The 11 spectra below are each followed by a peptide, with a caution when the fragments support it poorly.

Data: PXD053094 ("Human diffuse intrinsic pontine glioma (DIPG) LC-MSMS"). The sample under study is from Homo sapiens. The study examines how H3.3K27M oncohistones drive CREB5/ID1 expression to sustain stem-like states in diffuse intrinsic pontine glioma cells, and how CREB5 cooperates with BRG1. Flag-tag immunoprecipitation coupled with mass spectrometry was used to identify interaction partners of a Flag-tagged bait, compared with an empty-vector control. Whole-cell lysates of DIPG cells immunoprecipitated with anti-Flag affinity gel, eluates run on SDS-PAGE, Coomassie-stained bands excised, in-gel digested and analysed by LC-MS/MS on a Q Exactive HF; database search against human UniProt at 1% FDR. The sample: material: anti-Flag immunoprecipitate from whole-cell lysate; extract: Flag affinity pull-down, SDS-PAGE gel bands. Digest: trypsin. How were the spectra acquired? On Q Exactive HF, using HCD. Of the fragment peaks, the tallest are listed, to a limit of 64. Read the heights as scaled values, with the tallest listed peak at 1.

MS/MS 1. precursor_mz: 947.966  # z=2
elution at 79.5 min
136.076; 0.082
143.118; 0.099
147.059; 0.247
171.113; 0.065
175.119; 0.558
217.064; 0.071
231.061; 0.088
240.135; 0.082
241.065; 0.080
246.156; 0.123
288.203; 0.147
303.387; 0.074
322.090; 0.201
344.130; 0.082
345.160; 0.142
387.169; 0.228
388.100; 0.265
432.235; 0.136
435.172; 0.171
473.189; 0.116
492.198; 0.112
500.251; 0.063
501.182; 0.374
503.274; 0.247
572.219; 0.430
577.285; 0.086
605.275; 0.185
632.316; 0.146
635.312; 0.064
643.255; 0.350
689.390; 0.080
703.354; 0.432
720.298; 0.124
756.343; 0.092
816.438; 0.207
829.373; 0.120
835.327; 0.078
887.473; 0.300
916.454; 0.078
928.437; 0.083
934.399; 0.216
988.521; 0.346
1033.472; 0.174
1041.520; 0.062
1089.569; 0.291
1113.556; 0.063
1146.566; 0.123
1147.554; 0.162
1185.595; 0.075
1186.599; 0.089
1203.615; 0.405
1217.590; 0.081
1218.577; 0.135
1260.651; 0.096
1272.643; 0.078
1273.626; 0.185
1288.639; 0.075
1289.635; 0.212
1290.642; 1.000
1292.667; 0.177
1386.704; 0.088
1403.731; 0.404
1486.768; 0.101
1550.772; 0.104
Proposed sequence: AVC[Propionamide]M[Oxidation]LSNTTAIAEAWAR
Confidence: confident
Alternative assignments: -
Calculated monoisotopic mass: 1893.9077 Da
Order taken from the database: A1-V2
Matched peaks:
143.118  a2
171.113  b2
175.119  y1
246.156  y2
322.090  int(C[Propionamide]M[Oxidation])
345.160  b3
387.169  int(EAW)
432.235  y3
435.172  int(C[Propionamide]M[Oxidation]L)
492.198  b4
503.274  y4
577.285  a5
605.275  b5
632.316  y5
703.354  y6
816.438  y7
887.473  y8
988.521  y9
1089.569  y10
1185.595  y11-H2O
1186.599  y11-NH3
1203.615  y11
1272.643  y12-H2O
1273.626  y12-NH3
1290.642  y12
1386.704  y13-NH3
1403.731  y13
1486.768  y14-CH4SO
1550.772  y14

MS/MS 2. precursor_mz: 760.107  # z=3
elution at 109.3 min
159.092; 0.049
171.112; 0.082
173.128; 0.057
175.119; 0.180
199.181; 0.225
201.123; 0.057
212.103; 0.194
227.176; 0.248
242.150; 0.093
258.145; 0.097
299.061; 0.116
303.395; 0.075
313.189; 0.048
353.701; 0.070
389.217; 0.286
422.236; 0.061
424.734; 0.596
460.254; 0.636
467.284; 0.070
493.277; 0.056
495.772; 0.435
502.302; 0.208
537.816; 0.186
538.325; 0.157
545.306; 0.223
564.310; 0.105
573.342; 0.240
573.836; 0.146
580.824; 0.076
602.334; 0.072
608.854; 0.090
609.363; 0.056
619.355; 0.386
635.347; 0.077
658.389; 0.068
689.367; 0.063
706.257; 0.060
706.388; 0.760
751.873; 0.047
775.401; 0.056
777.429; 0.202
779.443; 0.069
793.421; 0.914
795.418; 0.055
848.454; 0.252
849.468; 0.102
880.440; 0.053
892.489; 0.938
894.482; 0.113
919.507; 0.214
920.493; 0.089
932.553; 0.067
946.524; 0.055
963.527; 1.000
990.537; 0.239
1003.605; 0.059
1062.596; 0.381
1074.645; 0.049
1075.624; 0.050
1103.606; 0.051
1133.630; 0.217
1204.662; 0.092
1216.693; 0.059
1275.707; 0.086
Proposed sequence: ILPNPLAAAAAAAAVAVSSPFSLR
Confidence: confident
Alternative assignments: -
Calculated monoisotopic mass: 2277.2845 Da
Organism: Homo sapiens
Order taken from the database: P3-A10, P20-L23
Matched peaks:
171.112  int(AV)
173.128  int(SL-CO)
175.119  y1
199.181  a2
201.123  int(SL)
212.103  int(PN)
227.176  b2
242.150  int(AAV)
258.145  int(AVS)
313.189  int(AAAV)
353.701  y6²⁺
493.277  int(PNPLA)
564.310  int(PNPLAA)
602.334  y5-NH3
619.355  y5
689.367  y6-NH3
706.388  y6
793.421  y7
892.489  y8
932.553  b10
963.527  y9
1062.596  y10
1133.630  y11
1204.662  y12
1216.693  b14
1275.707  y13

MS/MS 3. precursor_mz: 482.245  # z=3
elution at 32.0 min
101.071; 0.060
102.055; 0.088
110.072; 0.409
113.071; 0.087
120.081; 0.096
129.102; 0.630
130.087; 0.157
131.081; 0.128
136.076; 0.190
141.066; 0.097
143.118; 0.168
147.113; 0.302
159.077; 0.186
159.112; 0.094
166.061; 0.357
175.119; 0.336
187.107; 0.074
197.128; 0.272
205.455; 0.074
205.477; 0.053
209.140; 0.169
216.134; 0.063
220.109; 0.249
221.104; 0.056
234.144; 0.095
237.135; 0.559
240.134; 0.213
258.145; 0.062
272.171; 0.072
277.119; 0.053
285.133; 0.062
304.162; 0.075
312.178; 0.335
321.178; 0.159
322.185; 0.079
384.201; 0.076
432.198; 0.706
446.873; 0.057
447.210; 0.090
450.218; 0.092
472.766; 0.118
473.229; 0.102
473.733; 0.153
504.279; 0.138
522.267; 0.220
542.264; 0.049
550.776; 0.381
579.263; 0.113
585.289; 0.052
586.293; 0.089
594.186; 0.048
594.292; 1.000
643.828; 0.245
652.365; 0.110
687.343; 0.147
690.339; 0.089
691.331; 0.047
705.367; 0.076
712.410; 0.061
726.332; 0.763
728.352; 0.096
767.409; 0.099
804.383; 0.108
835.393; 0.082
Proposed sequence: ASVSGPNSPSETRR
Confidence: confident
Alternative assignments: -
Calculated monoisotopic mass: 1443.7066 Da
Organism: Homo sapiens
Order taken from the database: P6-R13
Matched peaks:
102.055  Imm-E
131.081  a2
141.066  b2-H2O
159.077  b2
175.119  y1
240.134  b3-H2O
258.145  b3
522.267  y9²⁺
542.264  y10-NH3²⁺
550.776  y10²⁺
585.289  y11-H2O²⁺
594.292  y11²⁺
643.828  y12²⁺
687.343  y13²⁺

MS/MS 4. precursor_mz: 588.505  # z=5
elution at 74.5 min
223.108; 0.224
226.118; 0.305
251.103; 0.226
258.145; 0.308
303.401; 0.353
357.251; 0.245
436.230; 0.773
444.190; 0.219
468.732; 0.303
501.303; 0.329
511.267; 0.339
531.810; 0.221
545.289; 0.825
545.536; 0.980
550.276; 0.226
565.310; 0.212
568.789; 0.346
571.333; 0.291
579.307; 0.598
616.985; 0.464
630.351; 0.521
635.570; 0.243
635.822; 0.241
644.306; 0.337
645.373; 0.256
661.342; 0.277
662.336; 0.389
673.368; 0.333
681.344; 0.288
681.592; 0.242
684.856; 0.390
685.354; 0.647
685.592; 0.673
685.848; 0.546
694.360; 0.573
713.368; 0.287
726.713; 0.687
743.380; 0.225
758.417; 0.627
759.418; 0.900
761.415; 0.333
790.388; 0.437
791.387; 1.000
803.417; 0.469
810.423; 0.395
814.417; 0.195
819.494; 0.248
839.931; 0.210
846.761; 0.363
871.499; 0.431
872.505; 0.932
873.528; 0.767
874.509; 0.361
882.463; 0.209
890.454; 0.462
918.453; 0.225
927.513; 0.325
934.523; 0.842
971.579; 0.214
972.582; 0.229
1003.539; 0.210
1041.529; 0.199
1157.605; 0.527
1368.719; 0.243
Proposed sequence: SGPYGVTVPPDLLHHPNPGSITHLNYR
Confidence: fairly confident
Alternative assignments: -
Calculated monoisotopic mass: 2937.4886 Da
Organism: Homo sapiens
Order taken from the database: S1-V8, P10-H15, P16-N17, P18-G19, S20-I21, T22-H23, L24-R27
Matched peaks:
258.145  int(GVT)
444.190  b5-H2O
565.310  y4
579.307  y10²⁺
644.306  b7-H2O
673.368  int(PPDLLH)
684.856  y12²⁺
685.354  y12²⁺ isotope
694.360  y18³⁺
726.713  y19³⁺
743.380  b8-H2O
803.417  y6
1003.539  y8
1157.605  y10
1368.719  y12

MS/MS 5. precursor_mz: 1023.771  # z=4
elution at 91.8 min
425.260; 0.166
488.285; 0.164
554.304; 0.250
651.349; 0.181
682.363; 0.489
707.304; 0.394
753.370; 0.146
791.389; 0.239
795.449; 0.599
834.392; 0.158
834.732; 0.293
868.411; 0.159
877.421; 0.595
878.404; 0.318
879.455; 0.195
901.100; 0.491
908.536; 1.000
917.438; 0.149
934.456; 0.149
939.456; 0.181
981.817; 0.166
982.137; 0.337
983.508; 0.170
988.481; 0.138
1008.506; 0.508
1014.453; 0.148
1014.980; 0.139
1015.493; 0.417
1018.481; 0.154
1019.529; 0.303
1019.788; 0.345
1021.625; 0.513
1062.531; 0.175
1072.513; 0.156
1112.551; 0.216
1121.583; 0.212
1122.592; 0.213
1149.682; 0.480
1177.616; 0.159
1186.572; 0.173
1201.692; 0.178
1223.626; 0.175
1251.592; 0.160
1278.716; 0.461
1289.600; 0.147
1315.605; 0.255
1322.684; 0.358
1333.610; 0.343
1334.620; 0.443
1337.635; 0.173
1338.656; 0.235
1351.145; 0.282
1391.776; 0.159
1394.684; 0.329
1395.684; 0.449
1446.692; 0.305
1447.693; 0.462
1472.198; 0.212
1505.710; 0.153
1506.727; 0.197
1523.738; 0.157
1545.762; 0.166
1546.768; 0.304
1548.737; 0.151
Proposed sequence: KPC[Propionamide]PVQIVLAHEDDHNFELDEEALEQILLQEHIR
Confidence: fairly confident
Alternative assignments: -
Calculated monoisotopic mass: 4091.0422 Da
Organism: Homo sapiens
Order taken from the database: K1-H15, F17-E18, L19-D20, H32-R34
Matched peaks:
425.260  y3
488.285  y12³⁺
554.304  y4
682.363  y5
791.389  b20³⁺
795.449  y6
834.392  b21³⁺
834.732  b21³⁺ isotope
877.421  b15²⁺
901.100  b23³⁺
908.536  y7
934.456  b16²⁺
981.817  b25³⁺
1019.529  parent-NH3⁴⁺
1019.788  parent-NH3⁴⁺ isotope
1021.625  y8
1072.513  b18²⁺
1149.682  y9
1186.572  b20²⁺
1278.716  y10
1315.605  b22²⁺
1351.145  b23²⁺
1391.776  y11
1472.198  b25²⁺

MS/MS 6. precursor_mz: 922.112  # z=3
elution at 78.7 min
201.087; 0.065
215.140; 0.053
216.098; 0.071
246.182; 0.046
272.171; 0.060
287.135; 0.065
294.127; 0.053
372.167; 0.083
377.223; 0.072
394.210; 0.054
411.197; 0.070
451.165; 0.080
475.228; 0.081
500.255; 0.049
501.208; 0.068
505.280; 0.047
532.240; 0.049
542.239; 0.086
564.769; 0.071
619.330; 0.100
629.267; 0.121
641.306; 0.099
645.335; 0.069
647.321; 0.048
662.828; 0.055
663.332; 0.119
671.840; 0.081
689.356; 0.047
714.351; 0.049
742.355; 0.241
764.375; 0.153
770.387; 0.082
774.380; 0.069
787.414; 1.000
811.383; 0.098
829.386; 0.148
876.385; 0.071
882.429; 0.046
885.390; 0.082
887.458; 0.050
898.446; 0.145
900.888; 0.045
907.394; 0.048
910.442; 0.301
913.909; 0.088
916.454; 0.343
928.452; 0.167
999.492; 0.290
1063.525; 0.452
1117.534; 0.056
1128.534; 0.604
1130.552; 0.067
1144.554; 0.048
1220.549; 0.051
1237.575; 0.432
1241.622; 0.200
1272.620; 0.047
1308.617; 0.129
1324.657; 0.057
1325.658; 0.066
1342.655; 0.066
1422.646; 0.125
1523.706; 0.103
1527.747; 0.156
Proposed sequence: AYHEQLSVAEITNAC[Propionamide]FEPANQMVK
Confidence: confident
Alternative assignments: -
Calculated monoisotopic mass: 2763.2996 Da
Order taken from the database: A1-H3, P18-A19, V23-K24
Matched peaks:
201.087  int(AE)
215.140  int(IT)
216.098  int(TN)
246.182  y2
287.135  int(TNA)
372.167  b3
377.223  y3
394.210  y7²⁺
411.197  int(PANQ)
451.165  int(C[Propionamide]FE)
500.255  b9²⁺
501.208  b4
505.280  y4
542.239  int(PANQM)
564.769  b10²⁺
619.330  y5
629.267  b5
641.306  int(PANQMV)
662.828  b12-H2O²⁺
663.332  b12-NH3²⁺
671.840  b12²⁺
742.355  b6
764.375  b14²⁺
770.387  y7-NH3
787.414  y7
811.383  b7-H2O
829.386  b7
898.446  y8-H2O
910.442  b8-H2O
916.454  y8
928.452  b8
999.492  b9
1063.525  y9
1128.534  b10
1220.549  y10-NH3
1237.575  y10
1241.622  b11
1308.617  y11
1324.657  b12-H2O
1325.658  b12-NH3
1342.655  b12
1422.646  y12
1523.706  y13
1527.747  b14

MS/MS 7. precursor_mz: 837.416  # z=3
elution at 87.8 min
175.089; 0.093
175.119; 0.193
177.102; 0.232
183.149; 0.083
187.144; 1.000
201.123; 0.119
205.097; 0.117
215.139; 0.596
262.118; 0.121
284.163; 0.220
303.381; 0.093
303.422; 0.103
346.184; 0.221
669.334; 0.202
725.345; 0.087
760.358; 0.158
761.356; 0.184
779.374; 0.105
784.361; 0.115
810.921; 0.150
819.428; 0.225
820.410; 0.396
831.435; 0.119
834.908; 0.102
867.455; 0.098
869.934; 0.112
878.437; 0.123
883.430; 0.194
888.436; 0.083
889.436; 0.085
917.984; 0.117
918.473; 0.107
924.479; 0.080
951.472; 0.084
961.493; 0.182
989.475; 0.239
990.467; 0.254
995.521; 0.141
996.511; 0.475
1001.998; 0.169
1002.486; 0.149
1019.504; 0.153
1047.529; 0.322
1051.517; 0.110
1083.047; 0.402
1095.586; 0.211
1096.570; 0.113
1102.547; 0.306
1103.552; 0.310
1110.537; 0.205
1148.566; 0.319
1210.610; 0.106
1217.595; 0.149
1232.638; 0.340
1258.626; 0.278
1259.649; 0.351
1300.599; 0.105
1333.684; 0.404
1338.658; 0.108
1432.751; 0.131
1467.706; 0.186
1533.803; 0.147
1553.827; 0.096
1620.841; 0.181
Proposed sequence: TLMAGDSTLSTVTHVIVDEVHER
Confidence: fairly confident
Alternative assignments: -
Calculated monoisotopic mass: 2509.2483 Da
Organism: Homo sapiens
Order taken from the database: T1-L2, G5-D6, E19-E22
Matched peaks:
175.119  y1
187.144  a2
201.123  int(LS)
215.139  b2
346.184  b3
669.334  y5
784.361  y6
810.921  y14²⁺
867.455  y15²⁺
883.430  y7
917.984  y16²⁺
961.493  y17²⁺
996.511  y8
1047.529  y19²⁺
1083.047  y20²⁺
1095.586  y9
1148.566  y21²⁺
1232.638  y10
1333.684  y11
1432.751  y12
1533.803  y13
1620.841  y14

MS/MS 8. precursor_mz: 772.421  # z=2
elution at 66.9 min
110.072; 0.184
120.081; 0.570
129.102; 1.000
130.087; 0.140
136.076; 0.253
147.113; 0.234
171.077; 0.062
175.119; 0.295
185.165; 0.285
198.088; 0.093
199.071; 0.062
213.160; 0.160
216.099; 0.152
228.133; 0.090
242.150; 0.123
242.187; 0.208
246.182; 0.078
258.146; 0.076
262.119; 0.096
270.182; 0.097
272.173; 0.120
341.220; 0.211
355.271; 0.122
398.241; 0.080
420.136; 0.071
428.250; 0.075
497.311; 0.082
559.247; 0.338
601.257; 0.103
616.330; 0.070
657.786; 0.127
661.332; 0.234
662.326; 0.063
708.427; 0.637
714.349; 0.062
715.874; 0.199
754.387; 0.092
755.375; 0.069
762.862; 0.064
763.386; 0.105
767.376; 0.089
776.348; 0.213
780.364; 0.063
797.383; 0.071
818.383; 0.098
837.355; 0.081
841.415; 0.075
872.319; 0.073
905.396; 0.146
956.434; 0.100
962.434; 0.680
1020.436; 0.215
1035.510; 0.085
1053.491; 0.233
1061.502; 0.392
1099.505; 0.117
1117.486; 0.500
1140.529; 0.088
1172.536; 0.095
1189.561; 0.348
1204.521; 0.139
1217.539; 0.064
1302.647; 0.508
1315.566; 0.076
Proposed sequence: IKLQVWDTAGQER
Confidence: confident
Alternative assignments: -
Calculated monoisotopic mass: 1542.8154 Da
Organism: Homo sapiens
Order taken from the database: T8-E12
Matched peaks:
175.119  y1
242.187  b2
341.220  int(LQV)
355.271  b3
661.332  y6
715.874  y12²⁺
776.348  y7
962.434  y8
1061.502  y9
1172.536  y10-NH3
1189.561  y10
1302.647  y11

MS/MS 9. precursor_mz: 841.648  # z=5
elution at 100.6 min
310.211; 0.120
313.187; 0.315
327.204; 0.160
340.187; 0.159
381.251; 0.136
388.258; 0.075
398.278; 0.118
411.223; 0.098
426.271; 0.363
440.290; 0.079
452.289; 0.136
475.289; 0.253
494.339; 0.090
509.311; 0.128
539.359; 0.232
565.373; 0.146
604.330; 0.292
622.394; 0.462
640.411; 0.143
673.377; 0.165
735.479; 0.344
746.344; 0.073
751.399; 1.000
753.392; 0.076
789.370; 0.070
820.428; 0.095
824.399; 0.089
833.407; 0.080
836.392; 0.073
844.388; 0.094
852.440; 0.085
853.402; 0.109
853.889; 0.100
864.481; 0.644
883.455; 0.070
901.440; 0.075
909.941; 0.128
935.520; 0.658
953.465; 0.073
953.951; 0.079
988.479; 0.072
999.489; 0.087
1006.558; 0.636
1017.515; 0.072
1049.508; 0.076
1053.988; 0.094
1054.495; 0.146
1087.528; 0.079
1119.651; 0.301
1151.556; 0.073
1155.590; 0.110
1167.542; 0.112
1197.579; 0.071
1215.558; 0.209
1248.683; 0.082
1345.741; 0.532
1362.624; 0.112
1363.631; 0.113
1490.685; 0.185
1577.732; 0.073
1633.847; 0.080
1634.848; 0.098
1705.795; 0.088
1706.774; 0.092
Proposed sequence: AVAALLTIPEAEKSPLM[Oxidation]SEFQSQISSNPELAAIFESIQK
Confidence: fairly confident
Alternative assignments: -
Calculated monoisotopic mass: 4203.1661 Da
Organism: Homo sapiens
Order taken from the database: A1-A4, I8-I24, S25-N27, I37-K39
Matched peaks:
313.187  b4
340.187  int(IPE)
388.258  y3
398.278  a5
411.223  int(IPEA)
426.271  b5
475.289  y4
539.359  b6
604.330  y5
622.394  b7-H2O
640.411  b7
673.377  y12²⁺
735.479  b8-H2O
751.399  y6
864.481  y7
935.520  y8
1006.558  y9
1119.651  y10
1248.683  y11
1345.741  y12
1633.847  y15
1634.848  y15 isotope

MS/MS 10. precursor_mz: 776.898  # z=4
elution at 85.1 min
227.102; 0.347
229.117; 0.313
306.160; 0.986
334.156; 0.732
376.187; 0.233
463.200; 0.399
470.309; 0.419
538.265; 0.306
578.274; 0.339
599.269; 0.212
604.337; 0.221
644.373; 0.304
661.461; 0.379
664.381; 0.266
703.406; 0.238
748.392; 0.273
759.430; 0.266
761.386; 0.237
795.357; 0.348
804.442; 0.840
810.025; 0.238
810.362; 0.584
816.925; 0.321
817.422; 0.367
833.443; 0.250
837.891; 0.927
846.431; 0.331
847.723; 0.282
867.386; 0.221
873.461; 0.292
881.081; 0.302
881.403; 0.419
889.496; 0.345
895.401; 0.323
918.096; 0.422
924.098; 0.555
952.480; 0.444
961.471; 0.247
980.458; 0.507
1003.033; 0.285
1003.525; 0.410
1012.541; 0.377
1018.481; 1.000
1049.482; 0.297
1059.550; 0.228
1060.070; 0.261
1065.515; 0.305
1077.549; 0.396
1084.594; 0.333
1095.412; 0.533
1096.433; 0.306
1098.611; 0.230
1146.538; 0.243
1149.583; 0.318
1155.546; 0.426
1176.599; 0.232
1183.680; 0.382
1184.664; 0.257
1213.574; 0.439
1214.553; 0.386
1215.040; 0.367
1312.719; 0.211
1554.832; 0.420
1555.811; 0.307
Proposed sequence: ELQNAPDAIPESGVEPPALDTAWVEATRK
Confidence: tentative
Alternative assignments: -
Matched peaks:
538.265  b5-H2O
604.337  y5
703.406  y6
833.443  y15-H2O²⁺
889.496  y7
952.480  b9
1176.599  y10
1554.832  y14

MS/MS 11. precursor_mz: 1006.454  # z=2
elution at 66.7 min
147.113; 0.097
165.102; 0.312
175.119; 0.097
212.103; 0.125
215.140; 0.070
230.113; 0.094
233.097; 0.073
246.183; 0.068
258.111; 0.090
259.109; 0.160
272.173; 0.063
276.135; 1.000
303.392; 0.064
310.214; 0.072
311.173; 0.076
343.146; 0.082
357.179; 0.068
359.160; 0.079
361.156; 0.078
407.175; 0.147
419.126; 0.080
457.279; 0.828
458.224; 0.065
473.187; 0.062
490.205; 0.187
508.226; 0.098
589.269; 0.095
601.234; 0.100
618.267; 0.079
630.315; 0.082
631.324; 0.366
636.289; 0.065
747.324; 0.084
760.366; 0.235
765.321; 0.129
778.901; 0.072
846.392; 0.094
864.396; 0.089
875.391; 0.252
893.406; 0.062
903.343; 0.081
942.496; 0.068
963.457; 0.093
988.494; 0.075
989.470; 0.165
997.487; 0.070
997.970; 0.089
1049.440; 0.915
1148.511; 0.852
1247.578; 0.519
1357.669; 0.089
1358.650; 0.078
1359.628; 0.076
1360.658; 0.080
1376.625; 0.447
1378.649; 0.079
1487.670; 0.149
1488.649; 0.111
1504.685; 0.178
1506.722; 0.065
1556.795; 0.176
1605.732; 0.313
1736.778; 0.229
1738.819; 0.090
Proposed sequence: FQMTQEVVC[Propionamide]DEC[Propionamide]PNVK
Confidence: confident
Alternative assignments: -
Calculated monoisotopic mass: 2010.8849 Da
Organism: Homo sapiens
Order taken from the database: F1-Q2, P13-N14
Matched peaks:
147.113  y1
212.103  int(PN)
230.113  int(TQ)
233.097  int(MT)
246.183  y2
258.111  int(QE)
259.109  b2-NH3
276.135  b2
311.173  int(PNV)
343.146  int(QMT-H2O)
357.179  int(QEV)
359.160  int(TQE)
361.156  int(QMT)
407.175  b3
419.126  int(C[Propionamide]DE)
457.279  y4
458.224  int(TQEV)
490.205  b4-H2O
508.226  b4
618.267  b5-H2O
631.324  y5
636.289  b5
747.324  b6-H2O
760.366  y6
765.321  b6
846.392  b7-H2O
864.396  b7
875.391  y7
963.457  b8
1049.440  y8
1148.511  y9
1247.578  y10
1376.625  y11
1487.670  y12-NH3
1504.685  y12
1605.732  y13
1736.778  y14